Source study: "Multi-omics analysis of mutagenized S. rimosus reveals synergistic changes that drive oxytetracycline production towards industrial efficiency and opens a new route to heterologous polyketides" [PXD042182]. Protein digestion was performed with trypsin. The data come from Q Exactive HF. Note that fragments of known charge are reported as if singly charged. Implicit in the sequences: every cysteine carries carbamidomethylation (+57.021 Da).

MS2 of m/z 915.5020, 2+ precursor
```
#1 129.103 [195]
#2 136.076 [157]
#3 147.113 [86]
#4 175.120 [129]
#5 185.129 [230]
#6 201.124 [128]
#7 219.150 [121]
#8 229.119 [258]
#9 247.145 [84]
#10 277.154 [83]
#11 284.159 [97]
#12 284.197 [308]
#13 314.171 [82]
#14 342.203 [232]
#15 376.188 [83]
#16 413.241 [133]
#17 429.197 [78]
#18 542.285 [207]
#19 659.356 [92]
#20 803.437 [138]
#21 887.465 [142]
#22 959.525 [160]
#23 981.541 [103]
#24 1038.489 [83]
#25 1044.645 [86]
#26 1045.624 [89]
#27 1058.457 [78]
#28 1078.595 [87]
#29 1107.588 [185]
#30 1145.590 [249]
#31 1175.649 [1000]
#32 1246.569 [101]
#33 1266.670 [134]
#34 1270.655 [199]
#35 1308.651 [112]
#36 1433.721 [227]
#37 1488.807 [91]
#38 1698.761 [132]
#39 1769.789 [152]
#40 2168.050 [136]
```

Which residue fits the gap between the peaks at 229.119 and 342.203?
Measured gap 113.084 versus residue mass 113.084: a match to leucine or isoleucine (L/I).

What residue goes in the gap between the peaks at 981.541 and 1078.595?
The interval measures 97.054 and matches proline (P), residue mass 97.053.

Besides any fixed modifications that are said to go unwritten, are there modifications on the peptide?
Nope.

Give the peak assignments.
147.113 y1 +K, 981.541 y9, 1078.595 y10 +P, 1175.649 y11 +P, 1488.807 y14 +AEL, 229.119 b2 +DL, 342.203 b3 +L, 413.241 b4 +A, 542.285 b5 +E, 129.103 y1-18, 201.124 a2, 314.171 int(LAE), 659.356 int(PPHVEV)

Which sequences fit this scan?
DLLAELPPHVEVIDAAK
Match probability: 0.99

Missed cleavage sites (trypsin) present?
Missed cleavages: none.

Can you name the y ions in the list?
y1, y9, y10, y11 and y14.

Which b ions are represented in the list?
b2, b3, b4 and b5.

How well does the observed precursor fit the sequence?
A theoretical m/z of 915.5040 puts the error at -2.2 ppm.